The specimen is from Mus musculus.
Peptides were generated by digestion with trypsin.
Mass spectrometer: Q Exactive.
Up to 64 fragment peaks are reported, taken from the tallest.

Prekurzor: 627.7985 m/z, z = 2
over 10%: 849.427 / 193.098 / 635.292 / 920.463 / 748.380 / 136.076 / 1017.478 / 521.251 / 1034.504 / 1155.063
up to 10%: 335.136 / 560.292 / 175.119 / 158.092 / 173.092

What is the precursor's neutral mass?
(m/z − 1.00728) × 2 = 1253.582 Da.

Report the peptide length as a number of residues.
The peptide is 11 residues long.

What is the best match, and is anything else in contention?
1. GYNATLNC(cam)SVR, probability 0.99

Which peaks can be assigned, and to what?
- 849.43: y7
- 193.10: a2
- 635.29: y5
- 920.46: y8
- 748.38: y6
- 136.08: immonium Y
- 1017.48: y9-NH3
- 521.25: y4
- 1034.50: y9
- 335.14: b3
- 175.12: y1
- 158.09: y1-NH3
- 173.09: internal AT

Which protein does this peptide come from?
Myosin-binding protein C, slow-type (Mybpc1, A0A571BEN1), residues 1030 to 1040.

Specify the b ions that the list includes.
b3.

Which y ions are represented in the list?
y1, y4, y5, y6, y7, y8 and y9.

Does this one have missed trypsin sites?
No, none.